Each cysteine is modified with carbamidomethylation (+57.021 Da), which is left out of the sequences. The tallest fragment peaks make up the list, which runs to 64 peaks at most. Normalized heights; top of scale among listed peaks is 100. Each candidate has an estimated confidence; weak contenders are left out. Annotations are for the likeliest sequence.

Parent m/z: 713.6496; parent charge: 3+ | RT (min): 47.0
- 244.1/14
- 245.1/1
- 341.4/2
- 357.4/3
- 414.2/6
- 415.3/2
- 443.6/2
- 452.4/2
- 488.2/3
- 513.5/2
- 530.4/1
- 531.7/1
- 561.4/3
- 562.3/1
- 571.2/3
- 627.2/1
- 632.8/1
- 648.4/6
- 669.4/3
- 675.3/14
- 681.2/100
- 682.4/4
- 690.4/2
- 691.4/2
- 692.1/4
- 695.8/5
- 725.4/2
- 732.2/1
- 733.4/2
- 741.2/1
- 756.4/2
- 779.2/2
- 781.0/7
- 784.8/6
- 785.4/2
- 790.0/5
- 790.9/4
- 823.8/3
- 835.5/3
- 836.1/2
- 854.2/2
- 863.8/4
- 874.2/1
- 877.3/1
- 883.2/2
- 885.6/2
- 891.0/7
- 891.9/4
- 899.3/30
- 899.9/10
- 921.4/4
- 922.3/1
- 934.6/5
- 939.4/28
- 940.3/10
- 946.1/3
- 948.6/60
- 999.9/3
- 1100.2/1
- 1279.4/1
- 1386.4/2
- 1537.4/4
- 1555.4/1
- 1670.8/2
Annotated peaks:
- 244.1: y2
- 357.4: y3
- 414.2: y4
- 415.3: y4 13C
- 561.4: y5
- 562.3: y5 13C
- 571.2: b5
- 681.2: precursor-H3PO4 3+
- 725.4: b12 2+
- 781.0: b13-H2O 2+
- 784.8: y13 2+
- 790.0: b13 2+
- 835.5: y14 2+
- 891.0: y15-H2O 2+
- 899.3: b16-H3PO4 2+
- 899.9: y15 2+
- 939.4: b16-H2O 2+
- 948.6: b16 2+
Sequence: KIVETINS[Phospho]DS[Phospho]DSEFGIPK
Confidence in the match: tentative, 45%
Other possibilities: KIVETINSDS[Phospho]DS[Phospho]EFGIPK - doubtful, 30%; KIVETINS[Phospho]DSDS[Phospho]EFGIPK - doubtful, 10%; KIVET[Phospho]INSDS[Phospho]DSEFGIPK - doubtful, 5%
Protein's organism: Mus musculus

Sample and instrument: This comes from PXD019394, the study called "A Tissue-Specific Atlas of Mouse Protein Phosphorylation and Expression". The analysed material came from Mus musculus. Sample conditions: run type: fraction series; material: testis; extract: phosphopeptides, SCX-IMAC enrichment; fraction: 7. Proteins were subjected to digestion with trypsin. Fragmentation by CID; spectra measured on LTQ Orbitrap. Fragments were measured at unit resolution, so match them within 0.5 m/z.